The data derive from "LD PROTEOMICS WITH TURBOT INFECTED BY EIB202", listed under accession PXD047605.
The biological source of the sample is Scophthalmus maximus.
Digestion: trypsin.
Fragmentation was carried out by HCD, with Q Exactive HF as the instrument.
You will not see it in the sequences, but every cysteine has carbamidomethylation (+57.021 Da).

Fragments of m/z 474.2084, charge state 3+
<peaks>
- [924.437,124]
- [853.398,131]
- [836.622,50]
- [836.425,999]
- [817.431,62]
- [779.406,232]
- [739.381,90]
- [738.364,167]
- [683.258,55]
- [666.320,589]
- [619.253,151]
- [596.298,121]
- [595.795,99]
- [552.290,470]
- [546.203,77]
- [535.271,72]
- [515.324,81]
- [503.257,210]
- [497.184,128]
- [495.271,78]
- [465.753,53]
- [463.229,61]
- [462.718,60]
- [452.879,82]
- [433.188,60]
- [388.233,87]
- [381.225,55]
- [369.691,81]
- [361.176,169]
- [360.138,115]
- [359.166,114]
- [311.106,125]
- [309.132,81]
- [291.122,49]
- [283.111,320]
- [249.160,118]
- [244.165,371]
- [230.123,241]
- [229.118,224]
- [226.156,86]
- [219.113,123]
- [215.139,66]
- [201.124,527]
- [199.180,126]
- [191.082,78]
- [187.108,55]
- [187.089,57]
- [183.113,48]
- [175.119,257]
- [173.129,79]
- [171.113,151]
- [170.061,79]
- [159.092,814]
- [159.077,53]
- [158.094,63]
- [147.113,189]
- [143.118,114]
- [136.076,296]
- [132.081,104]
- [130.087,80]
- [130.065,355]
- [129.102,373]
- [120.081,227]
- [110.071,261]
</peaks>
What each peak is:
ion	m/z
y1	147.113
y2	244.165
y3	381.225
y4	495.271
y5	552.290
y6	738.364
y6^2	369.691
y7	853.398
y8	924.437
y8^2	462.718
b2	311.106
b3	497.184
b5	683.258
y1-18	129.102
y1-17	130.087
y2-18	226.156
y5-17	535.271
y6-17^2	361.176
b3-64	433.188
b5-64	619.253
a2	283.111
precursor-64^3	452.879
int(GNH)	309.132
imm. H	110.071
imm. Y	136.076
imm. W	159.092
Best hit: M[Oxidation]YWADWGNHPK
Confidence: high
PTMs: oxidation on M1
Molecular formula: C66H85N17O17S
Monoisotopic mass: 1419.6030 Da
Error: +0.3 ppm
Share of listed intensity explained: 44%
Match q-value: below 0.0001
Neutral mass: 1419.603 Da